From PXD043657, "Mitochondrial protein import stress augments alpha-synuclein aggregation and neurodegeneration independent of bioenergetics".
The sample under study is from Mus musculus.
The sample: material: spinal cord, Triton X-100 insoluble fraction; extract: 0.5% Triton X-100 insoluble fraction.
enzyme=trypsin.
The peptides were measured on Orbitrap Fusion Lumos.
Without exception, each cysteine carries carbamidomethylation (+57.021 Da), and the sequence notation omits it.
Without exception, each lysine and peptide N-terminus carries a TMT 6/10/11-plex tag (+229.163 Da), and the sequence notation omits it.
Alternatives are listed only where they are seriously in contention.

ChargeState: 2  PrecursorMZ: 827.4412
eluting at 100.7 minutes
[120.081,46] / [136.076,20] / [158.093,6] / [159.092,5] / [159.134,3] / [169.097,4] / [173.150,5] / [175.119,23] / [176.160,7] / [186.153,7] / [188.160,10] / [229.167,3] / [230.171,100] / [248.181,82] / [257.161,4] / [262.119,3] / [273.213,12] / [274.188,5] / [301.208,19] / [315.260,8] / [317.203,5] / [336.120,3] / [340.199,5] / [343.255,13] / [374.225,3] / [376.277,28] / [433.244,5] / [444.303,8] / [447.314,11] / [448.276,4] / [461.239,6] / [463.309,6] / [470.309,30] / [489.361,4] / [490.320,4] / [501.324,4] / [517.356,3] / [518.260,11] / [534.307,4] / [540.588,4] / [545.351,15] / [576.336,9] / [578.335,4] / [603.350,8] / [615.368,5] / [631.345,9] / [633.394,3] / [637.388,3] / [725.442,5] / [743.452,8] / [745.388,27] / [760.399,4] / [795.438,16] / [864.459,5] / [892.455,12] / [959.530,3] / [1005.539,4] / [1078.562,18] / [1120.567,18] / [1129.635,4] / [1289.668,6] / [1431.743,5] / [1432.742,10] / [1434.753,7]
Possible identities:
  ACGLNFIDLM[Oxidation]VR (near certain, 99%)
Modified residues: oxidation on M10; Calculated mass: 1652.8581 Da; Protein: Synaptic vesicle membrane protein VAT-1 homolog-like (Vat1l, Q80TB8); Species: Mus musculus; Order taken from the database: L9-M10
Explained peaks: 175.12 y1 | 274.19 y2 | 534.31 y4 | 301.21 b1 | 461.24 b2 | 518.26 b3 | 631.35 b4 | 745.39 b5 | 892.46 b6 | 1005.54 b7 | 1120.57 b8 | 158.09 y1-NH3 | 257.16 y2-NH3 | 470.31 y4-CH4SO | 959.53 y8-CH4SO | 1129.64 y10-CH4SO | 1289.67 y11-CH4SO | 273.21 a1 | 433.24 a2 | 603.35 a4 | 864.46 a6 | 795.44 precursor-CH4SO++ | 120.08 imm. F | 230.17 whole tag